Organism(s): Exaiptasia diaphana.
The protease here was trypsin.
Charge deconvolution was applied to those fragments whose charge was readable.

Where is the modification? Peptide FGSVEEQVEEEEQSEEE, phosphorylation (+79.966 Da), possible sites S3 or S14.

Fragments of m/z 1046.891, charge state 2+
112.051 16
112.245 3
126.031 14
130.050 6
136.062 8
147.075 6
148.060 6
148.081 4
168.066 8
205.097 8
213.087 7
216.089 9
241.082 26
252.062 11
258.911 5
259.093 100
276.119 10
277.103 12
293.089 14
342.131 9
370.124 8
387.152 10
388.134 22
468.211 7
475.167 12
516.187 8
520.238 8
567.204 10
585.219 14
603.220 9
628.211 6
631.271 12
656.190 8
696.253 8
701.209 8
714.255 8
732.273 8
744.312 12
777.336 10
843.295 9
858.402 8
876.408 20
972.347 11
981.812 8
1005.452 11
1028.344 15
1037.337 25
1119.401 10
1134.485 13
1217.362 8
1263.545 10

The location is S14: FGSVEEQVEEEEQS(ph)EEE. Placement on S14 fits b(8) at 876.408, b(9) at 1005.452 and b(10) at 1134.485; placement on S3 does not.

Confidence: confident, 99%
Fragment annotation: 130.050 = y(1)-H2O | 148.060 = y(1) | 205.097 = b(2) | 259.093 = y(2)-H2O | 277.103 = y(2) | 387.152 = internal EEQ | 388.134 = y(3)-H2O | 475.167 = y(4)-H3PO4 | 520.238 = b(5) | 603.220 = y(5)-H3PO4 | 631.271 = b(6)-H2O | 701.209 = y(5) | 732.273 = y(6)-H3PO4 | 777.336 = b(7) | 858.402 = b(8)-H2O | 876.408 = b(8) | 1005.452 = b(9) | 1119.401 = y(9)-H3PO4 | 1134.485 = b(10) | 1217.362 = y(9) | 1263.545 = b(11)